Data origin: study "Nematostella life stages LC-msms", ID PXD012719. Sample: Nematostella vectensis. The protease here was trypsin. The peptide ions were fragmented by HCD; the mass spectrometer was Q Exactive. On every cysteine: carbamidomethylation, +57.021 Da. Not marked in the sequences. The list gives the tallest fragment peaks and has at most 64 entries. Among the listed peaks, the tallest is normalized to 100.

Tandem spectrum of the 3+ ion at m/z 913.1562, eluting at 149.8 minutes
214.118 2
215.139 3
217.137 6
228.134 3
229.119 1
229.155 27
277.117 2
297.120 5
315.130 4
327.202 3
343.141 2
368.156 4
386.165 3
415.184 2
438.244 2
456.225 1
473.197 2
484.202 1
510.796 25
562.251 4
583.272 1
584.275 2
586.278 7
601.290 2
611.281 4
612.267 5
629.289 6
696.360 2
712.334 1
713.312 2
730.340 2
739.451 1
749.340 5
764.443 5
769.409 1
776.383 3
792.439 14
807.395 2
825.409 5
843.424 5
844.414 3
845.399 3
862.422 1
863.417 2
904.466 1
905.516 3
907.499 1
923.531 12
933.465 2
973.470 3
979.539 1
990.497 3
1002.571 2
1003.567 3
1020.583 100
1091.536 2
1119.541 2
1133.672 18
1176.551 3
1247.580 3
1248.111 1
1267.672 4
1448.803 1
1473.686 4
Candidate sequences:
  EANASGVTLFEGLDSILPPSRPSGLPL, 99%
Modifications: none; Formula: C122H197N31O40; Calculated monoisotopic mass: 2736.4334 Da; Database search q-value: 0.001; Precursor neutral mass: 2736.447 Da; Order taken from the database: E1-N3, G6-V7, D14-I16, P19-S20, R21-L25, P26-L27
Ion assignments:
y2 +PL: 229.155
y7: 739.451
y9 +PS: 923.531
y10 +P: 1020.583
y10++: 510.796
y11 +L: 1133.672
y14 +DSI: 1448.803
b3 +EAN: 315.130
b4 +A: 386.165
b5 +S: 473.197
b7 +GV: 629.289
b8 +T: 730.340
b9 +L: 843.424
b10 +F: 990.497
b11 +E: 1119.541
b12 +G: 1176.551
y9-H2O: 905.516
y10-H2O: 1002.571
y10-NH3: 1003.567
b3-H2O: 297.120
b4-H2O: 368.156
b7-H2O: 611.281
b7-NH3: 612.267
b8-H2O: 712.334
b8-NH3: 713.312
b9-H2O: 825.409
b10-NH3: 973.470
b15-H2O: 1473.686
a7: 601.290
a11: 1091.536
TL internal: 215.139
LD internal: 229.119
FE internal: 277.117
EGLD internal: 415.184
PPSR internal: 438.244